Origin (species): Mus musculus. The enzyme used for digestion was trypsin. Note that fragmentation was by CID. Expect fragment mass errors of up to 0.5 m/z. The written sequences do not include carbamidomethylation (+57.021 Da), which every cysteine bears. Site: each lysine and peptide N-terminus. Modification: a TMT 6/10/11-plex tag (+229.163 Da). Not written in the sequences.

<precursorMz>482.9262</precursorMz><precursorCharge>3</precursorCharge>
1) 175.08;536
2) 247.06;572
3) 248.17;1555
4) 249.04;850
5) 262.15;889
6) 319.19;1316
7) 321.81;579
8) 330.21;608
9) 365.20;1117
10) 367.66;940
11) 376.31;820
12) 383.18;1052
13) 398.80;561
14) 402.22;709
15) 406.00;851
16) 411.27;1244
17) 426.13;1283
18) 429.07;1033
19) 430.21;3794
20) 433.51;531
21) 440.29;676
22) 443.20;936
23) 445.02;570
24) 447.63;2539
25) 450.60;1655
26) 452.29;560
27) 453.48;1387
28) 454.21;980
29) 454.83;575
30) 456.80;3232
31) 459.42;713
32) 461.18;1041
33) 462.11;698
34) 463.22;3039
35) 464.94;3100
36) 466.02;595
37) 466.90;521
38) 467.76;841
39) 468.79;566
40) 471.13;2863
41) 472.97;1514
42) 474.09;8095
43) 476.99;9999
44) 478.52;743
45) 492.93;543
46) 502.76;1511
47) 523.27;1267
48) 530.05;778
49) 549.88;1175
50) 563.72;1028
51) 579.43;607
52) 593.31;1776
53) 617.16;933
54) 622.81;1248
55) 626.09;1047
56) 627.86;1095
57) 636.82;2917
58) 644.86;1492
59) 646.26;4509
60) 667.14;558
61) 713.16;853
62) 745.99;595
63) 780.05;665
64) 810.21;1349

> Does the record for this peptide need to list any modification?
Nope.

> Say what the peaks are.
262.15 is y2 +SR; 463.22 is y5 +GGS; 626.09 is y6 +Y; 713.16 is y7 +S; 810.21 is y8 +P; 454.21 is y9++ +P; 502.76 is y10++ +P; 443.20 is b2 +RG; 319.19 is b4++ +PP; 367.66 is b5++ +P; 411.27 is b6++ +S; 492.93 is b7++ +Y; 549.88 is b9++ +GG; 593.31 is b10++ +S; 636.82 is b11++ +S; 627.86 is b11-H2O++; 406.00 is y8++ or y4; 476.99 is parent-H2O+++

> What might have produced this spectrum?
RGPPPSYGGSSR, very high

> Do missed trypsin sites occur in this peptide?
Total missed: 1 (after R1).